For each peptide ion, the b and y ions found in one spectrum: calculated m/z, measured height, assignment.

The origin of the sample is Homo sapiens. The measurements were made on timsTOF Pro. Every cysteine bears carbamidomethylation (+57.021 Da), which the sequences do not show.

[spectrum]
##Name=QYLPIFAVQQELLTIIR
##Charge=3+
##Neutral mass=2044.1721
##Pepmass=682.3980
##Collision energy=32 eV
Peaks
(288.203, 34) = y2
(292.129, 51) = b2
(401.287, 56) = y3
(405.213, 58) = b3
(493.306, 52) = y8(2+)
(502.266, 28) = b4
(502.335, 52) = y4
(557.335, 36) = y9(2+)
(615.350, 46) = b5
(615.419, 100) = y5
(642.388, 25) = y11(2+)
(728.503, 37) = y6
(762.419, 52) = b6
(820.990, 44) = y14(2+)
(833.456, 20) = b7
(857.545, 30) = y7
(932.524, 24) = b8
(985.604, 36) = y8
(1060.583, 32) = b9
(1113.663, 21) = y9
(1283.768, 12) = y11

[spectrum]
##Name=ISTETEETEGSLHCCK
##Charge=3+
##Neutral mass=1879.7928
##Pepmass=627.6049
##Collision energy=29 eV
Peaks
(431.189, 15) = y7(2+)
(431.214, 16) = b4
(467.174, 22) = y3
(495.710, 21) = y8(2+)
(532.261, 17) = b5
(546.234, 27) = y9(2+)
(604.233, 30) = y4
(610.755, 8) = y10(2+)
(675.277, 21) = y11(2+)
(717.317, 14) = y5
(725.800, 18) = y12(2+)
(790.322, 45) = y13(2+)
(804.349, 9) = y6
(840.846, 29) = y14(2+)
(861.371, 13) = y7
(867.851, 14) = b15(2+)
(884.362, 100) = y15(2+)
(990.413, 7) = y8
(1077.458, 4) = b10
(1091.461, 14) = y9
(1220.503, 12) = y10
(1450.594, 10) = y12

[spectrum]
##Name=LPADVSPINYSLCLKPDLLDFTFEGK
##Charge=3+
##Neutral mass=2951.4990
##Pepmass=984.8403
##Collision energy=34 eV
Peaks
(397.208, 100) = b4
(496.277, 21) = b5
(581.293, 67) = y5
(583.309, 43) = b6
(705.369, 56) = y12(2+)
(907.488, 60) = b9
(942.482, 70) = b17(2+)
(1185.606, 19) = y20(2+)
(1186.614, 60) = b21(2+)
(1229.122, 61) = y21(2+)
(1278.656, 63) = y22(2+)
(1281.636, 48) = y11
(1371.688, 34) = y24(2+)

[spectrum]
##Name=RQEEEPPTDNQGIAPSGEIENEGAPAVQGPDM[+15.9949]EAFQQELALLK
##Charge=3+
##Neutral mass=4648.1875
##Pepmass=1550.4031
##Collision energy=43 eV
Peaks
(373.281, 100) = y3
(672.295, 11) = b5
(686.445, 65) = y6
(1196.518, 66) = b10
(1408.652, 58) = b27(2+)
(1551.772, 11) = y13